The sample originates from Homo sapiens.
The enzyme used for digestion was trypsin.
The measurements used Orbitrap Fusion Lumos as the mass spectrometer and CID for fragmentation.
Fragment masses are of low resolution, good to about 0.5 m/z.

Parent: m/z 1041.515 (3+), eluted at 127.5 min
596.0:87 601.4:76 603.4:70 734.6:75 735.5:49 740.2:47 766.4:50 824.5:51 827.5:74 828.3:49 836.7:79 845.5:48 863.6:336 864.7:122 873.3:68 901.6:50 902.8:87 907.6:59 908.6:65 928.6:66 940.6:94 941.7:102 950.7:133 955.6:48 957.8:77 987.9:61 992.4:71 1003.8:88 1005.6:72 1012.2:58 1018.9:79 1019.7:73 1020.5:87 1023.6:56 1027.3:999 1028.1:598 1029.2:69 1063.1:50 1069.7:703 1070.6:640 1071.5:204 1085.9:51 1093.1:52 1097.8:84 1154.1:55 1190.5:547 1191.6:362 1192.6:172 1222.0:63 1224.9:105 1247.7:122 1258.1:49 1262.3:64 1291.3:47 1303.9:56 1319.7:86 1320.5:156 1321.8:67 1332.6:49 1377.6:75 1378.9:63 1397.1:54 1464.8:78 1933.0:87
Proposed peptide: unknown
Precursor neutral mass: 3121.523 Da